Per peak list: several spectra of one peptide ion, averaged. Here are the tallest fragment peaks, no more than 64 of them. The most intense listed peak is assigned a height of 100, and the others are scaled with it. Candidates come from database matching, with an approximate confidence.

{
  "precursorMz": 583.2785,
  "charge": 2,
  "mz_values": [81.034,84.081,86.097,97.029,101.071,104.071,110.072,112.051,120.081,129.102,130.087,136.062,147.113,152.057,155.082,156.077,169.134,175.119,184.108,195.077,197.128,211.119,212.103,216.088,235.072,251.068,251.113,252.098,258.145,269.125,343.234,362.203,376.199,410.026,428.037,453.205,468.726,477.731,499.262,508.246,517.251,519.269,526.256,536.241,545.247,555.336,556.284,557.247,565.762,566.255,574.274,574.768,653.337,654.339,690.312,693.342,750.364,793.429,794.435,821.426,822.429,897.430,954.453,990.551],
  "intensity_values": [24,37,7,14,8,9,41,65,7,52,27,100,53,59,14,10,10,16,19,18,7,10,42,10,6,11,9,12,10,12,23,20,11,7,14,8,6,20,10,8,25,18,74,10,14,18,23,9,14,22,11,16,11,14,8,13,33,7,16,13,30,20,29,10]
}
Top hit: NPGFGHGHSQK (0.99)
Elemental formula: C50H72N18O15
Explained intensity: 51%
From protein: Diaminopimelate decarboxylase (lysA, P00861)
Order not shown by the fragments: S9-Q10
Assigned peaks: 84.081 imm K-NH3; 101.071 imm Q; 110.072 imm H; 120.081 imm F; 129.102 y1-H2O; 130.087 y1-NH3; 147.113 y1; 155.082 int(PG); 184.108 a2; 195.077 b2-NH3; 212.103 b2; 251.113 b3-H2O; 252.098 b3-NH3; 258.145 y2-NH3; 269.125 b3; 362.203 y3; 468.726 y9-H2O^2+; 477.731 y9^2+; 499.262 y4; 517.251 y10-H2O^2+; 526.256 y10^2+; 556.284 y5; 574.274 precursor-H2O^2+; 574.768 precursor-NH3^2+; 693.342 y6; 750.364 y7; 897.430 y8; 954.453 y9

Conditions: Source species: Escherichia coli. Ions fragmented via HCD.